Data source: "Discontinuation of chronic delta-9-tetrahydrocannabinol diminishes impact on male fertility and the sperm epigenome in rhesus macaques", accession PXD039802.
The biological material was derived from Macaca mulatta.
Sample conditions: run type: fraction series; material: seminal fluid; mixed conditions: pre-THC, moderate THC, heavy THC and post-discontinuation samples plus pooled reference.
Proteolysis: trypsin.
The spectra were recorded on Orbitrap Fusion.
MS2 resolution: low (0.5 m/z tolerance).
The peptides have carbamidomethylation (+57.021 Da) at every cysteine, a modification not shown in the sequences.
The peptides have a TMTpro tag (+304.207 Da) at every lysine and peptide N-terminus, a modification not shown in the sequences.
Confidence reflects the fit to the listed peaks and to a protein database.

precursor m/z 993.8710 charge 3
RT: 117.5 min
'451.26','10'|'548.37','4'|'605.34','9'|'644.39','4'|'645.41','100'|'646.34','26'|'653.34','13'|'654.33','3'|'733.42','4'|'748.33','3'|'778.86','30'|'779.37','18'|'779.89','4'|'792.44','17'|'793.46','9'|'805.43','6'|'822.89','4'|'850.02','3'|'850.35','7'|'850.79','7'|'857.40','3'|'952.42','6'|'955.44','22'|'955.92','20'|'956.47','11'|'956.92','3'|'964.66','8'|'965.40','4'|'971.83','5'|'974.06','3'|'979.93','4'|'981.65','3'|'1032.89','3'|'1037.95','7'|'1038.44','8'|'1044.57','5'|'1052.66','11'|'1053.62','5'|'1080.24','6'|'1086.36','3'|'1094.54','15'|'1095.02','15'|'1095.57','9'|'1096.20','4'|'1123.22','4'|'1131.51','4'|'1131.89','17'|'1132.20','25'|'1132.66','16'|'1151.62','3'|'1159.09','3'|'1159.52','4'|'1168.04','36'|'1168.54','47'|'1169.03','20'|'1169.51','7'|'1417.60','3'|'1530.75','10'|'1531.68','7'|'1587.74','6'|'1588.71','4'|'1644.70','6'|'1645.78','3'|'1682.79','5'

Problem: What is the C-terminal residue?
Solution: Lysine, written K.

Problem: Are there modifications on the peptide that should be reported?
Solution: The answer is no.

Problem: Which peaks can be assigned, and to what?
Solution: 451.26 is y1; 548.37 is y2; 645.41 is y3; 792.44 is y4; 1052.66 is y6; 1151.62 is y7; 653.34 is b3; 1417.60 is b10; 1530.75 is b11; 1587.74 is b12; 1644.70 is b13; 822.89 is b13++; 964.66 is b16++; 1037.95 is b17++; 1095.02 is b18++; 1168.54 is b19++; 955.44 is b16-H2O++; 1159.09 is b19-H2O++; 646.34 is y3 M+1; 654.33 is b3 M+1; 793.46 is y4 M+1; 1053.62 is y6 M+1; 1531.68 is b11 M+1; 1588.71 is b12 M+1; 1645.78 is b13 M+1

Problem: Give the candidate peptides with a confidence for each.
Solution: STCPPCPAELLGGPSVFLFPPK, very high

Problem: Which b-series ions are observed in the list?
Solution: b3, b10, b11, b12, b13, b16, b17, b18 and b19.

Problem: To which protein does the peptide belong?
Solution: Ig-like domain-containing protein (F7HL06), residues 142 to 163 (other genes whose proteins hold it: 4).

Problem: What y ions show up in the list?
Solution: y1, y2, y3, y4, y6 and y7.